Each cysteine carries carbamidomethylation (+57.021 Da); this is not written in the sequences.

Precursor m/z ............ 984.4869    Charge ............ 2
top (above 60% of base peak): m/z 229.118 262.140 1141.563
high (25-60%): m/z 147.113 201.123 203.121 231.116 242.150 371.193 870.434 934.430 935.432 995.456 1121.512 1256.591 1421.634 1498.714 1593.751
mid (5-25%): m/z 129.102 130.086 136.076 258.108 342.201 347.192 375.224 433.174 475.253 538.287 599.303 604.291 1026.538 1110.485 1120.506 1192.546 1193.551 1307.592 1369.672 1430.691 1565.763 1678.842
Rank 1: VELQELN[Deamidated]DRFANYIDK [0.98]
PTMs: deamidation on N7
Chemical formula: C87H134N22O30
Theoretical neutral mass: 1966.9636 Da
Mass error: -2.2 ppm
Taxon: Mus musculus
Fragment ions:
  147.113 y1
  262.140 y2
  375.224 y3
  538.287 y4
  870.434 y7
  1026.538 y8
  1141.563 y9
  1256.591 y10
  1369.672 y11
  1498.714 y12
  229.118 b2
  342.201 b3
  599.303 b5
  1430.691 b12
  1593.751 b13
  129.102 y1-H2O
  130.086 y1-NH3
  201.123 a2
  1565.763 a13
  242.150 int LQ
  258.108 int QE
  371.193 int ELQ
  136.076 Imm-Y

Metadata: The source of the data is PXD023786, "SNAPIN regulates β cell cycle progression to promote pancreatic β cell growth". In terms of species, the sample is from Mus musculus. Sample conditions: strain: Min6; material: pancreatic beta cell line cells; treatment: anti-Flag pull-down; extract: Flag immunoprecipitation eluate. Digest: trypsin. Acquisition: HCD on Orbitrap Fusion Lumos.